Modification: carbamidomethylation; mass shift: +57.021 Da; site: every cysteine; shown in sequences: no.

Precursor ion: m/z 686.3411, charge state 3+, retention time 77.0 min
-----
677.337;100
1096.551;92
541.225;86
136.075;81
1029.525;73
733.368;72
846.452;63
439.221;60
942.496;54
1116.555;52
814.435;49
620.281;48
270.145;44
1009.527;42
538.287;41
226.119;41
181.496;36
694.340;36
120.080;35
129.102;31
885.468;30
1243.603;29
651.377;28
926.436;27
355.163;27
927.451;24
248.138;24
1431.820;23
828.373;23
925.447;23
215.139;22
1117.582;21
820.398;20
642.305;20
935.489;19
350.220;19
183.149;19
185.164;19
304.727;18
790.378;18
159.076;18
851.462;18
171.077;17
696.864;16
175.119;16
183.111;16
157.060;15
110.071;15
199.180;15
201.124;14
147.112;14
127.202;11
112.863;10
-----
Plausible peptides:
#1 TSVPQEADLSSGAYLVYEK (confidence 99%)
Elemental formula: C91H141N21O33
Calculated mass: 2056.0001 Da
Error: +0.7 ppm
Bond coverage: 11 of 18
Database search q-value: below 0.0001
From protein: Immune mapped protein 2 N-terminal domain-containing protein (TGME49_255420, A0A125YPB5)
Protein positions: 102-120
Species: Toxoplasma gondii
Annotated peaks: 129.102 = y1-H2O | 136.075 = imm. Y | 147.112 = y1 | 171.077 = b2-H2O | 270.145 = b3-H2O | 355.163 = internal-PQE | 439.221 = y3 | 538.287 = y4 | 541.225 = internal-PQEAD | 642.305 = b6 | 651.377 = y5 | 814.435 = y6 | 828.373 = b8 | 885.468 = y7 | 926.436 = y17-NH3++ | 942.496 = y8 | 1029.525 = y9 | 1116.555 = y10 | 1243.603 = b13

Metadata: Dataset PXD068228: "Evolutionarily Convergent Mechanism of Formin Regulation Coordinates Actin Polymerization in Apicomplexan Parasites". The sample material stems from Toxoplasma gondii ME49. Sample conditions: strain: ME49; extract: in-gel tryptic digest. Proteins were digested with trypsin. The peptides were measured on Orbitrap Eclipse.